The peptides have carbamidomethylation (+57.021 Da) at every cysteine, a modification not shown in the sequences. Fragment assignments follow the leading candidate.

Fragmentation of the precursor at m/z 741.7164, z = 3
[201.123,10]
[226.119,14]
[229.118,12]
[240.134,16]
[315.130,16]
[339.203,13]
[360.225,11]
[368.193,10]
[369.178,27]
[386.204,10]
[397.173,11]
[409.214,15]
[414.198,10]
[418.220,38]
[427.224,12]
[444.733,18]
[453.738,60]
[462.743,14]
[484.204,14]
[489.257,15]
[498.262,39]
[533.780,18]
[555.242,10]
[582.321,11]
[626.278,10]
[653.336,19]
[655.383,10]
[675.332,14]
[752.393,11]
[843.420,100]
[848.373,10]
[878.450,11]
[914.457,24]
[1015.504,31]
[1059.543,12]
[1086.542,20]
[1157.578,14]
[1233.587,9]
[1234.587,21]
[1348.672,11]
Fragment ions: 360.225 y4; 675.332 y7; 843.420 y9; 914.457 y10; 1015.504 y11; 1086.542 y12; 1157.578 y13; 315.130 b3; 414.198 b4; 752.393 b8; 201.123 y2-NH3; 397.173 b4-NH3; 386.204 a4; 240.134 internal-PAA; 339.203 internal-VPAA; 369.178 internal-PAAE; 484.204 internal-PAAED; 555.242 internal-PAAEDA
Proposed peptide: QADVPAAVTAAAAATAPAAEDAAAK
P(correct): 90%
Close rivals: -
Chemical formula: C94H155N27O35 | Calculated monoisotopic mass: 2222.1179 Da | Precursor mass error: +4.3 ppm | Explained intensity: 48% | Bond coverage: 10 of 24 | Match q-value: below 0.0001 | Protein match: Neuromodulin (GAP43, A0A6J2C9D1) | Protein positions: 170-194 | Species: Zalophus californianus | Neutral mass: 2222.127 Da

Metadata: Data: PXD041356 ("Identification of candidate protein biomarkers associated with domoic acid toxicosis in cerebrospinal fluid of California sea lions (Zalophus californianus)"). Species: Zalophus californianus. Conditions of this sample: material: cerebrospinal fluid; setting: stranded animals in rehabilitation, collected post-mortem. Digestion of the proteins employed trypsin. Measurements were performed with Orbitrap Fusion Lumos as the instrument.